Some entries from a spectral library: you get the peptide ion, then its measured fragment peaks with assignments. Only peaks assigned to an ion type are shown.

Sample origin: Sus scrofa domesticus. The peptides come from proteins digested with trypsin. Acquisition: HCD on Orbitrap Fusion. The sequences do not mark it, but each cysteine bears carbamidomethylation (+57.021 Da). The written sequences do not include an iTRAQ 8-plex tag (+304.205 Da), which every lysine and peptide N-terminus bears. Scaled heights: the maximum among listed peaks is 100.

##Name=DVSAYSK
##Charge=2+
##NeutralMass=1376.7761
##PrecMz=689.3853
#Peak m/z;intensity;label
420.2350;100;b1
451.3134;32;y1
519.3033;22;b2
538.3475;16;y2
588.3236;10;b3-H2O
606.3364;21;b3
677.3731;23;b4
701.4091;11;y3
840.4399;14;b5
859.4755;12;y5
958.5435;11;y6
959.5419;12;y6 13C
END
Match confidence: probable, 90%